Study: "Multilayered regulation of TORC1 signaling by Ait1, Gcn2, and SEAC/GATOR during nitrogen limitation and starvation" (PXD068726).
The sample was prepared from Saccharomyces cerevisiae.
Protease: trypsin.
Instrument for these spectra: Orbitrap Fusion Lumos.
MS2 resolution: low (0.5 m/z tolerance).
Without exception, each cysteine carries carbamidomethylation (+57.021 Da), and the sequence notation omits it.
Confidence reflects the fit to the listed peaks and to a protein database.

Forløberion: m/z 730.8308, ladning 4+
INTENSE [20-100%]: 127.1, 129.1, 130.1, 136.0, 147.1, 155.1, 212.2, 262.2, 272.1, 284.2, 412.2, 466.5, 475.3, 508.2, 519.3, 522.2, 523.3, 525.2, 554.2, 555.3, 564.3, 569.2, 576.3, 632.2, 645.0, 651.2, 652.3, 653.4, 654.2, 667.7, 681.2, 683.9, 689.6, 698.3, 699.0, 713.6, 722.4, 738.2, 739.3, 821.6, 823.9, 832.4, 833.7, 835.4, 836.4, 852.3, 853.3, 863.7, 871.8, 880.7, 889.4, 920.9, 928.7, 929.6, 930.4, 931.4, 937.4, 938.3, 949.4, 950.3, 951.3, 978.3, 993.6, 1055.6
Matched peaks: 147.1 (y_1); 262.2 (y_2); 522.2 (y_4); 651.2 (y_5); 738.2 (y_6); 852.3 (y_7); 949.4 (y_8); 938.3 (y_16²⁺); 155.1 (b_2); 284.2 (b_3); 412.2 (b_4); 525.2 (b_5); 929.6 (b_16²⁺); 129.1 (y_1-H2O); 508.2 (b_5-NH3); 722.4 (b_7-H3PO4); 880.7 (b_16-H3PO4²⁺); 127.1 (a_2); 889.4 (a_8); 920.9 (b_16-NH3²⁺ or b_16-H2O²⁺); 853.3 (y_7 13C); 950.3 (y_8 13C)
Ranking:
- GPEQLKS[Phospho]PEVQRAENNNPNSEMEDK (near certain, 99%)
Mods: phosphorylation on S7 | Calculated mass: 2919.2706 Da | Matched intensity: 40% | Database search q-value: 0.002 | Species: Saccharomyces cerevisiae | Observed mass: 2919.294 Da